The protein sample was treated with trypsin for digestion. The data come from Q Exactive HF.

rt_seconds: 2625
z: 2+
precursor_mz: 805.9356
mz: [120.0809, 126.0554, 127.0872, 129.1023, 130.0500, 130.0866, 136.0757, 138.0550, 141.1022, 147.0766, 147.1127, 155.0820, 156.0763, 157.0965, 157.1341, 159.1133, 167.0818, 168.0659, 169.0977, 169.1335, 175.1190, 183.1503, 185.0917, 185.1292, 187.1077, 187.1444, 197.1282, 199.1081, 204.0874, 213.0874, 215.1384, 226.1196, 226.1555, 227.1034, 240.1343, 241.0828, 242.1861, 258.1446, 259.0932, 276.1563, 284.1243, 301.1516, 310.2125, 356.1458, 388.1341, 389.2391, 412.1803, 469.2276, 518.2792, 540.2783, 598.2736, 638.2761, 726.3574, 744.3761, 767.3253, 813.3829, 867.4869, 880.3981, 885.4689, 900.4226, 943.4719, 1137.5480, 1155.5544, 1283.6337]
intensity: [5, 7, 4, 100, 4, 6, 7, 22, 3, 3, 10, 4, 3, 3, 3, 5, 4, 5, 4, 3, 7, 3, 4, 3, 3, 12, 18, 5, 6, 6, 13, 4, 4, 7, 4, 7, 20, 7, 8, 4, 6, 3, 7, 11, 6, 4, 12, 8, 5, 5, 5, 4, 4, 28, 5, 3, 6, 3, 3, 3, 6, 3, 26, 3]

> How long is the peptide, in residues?
The peptide has 14 residues.

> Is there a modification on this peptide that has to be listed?
No reportable modification.

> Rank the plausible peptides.
ITLKPDAQPEELEK [firm]

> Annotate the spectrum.
129.1023: y1-H2O, 744.3761: y6, 1155.5544: y10, 197.1282: b2-H2O, 215.1384: b2, 412.1803: internal PDAQ, 187.1444: a2, 356.1458: internal PEE, 147.1127: y1, 469.2276: internal PEEL, 310.2125: b3-H2O, 258.1446: y2-H2O, 130.0866: y1-NH3, 284.1243: internal PDA, 867.4869: b8, 943.4719: y8, 598.2736: internal PEELE, 518.2792: y4, 389.2391: y3, 638.2761: internal PDAQPE, 276.1563: y2, 726.3574: y6-H2O, 1283.6337: y11, 1137.5480: y10-H2O

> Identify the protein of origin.
Inhibitor I9 domain-containing protein (IFM60648_02395, A0ABQ0ZXH9, Aspergillus lentulus), residues 6 to 19.

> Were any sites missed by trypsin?
Missed cleavages: none.

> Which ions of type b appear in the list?
b2 and b8.

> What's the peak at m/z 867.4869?
Peak m/z 867.4869 -> b8: the first 8 residues (ITLKPDAQ), charge 1+.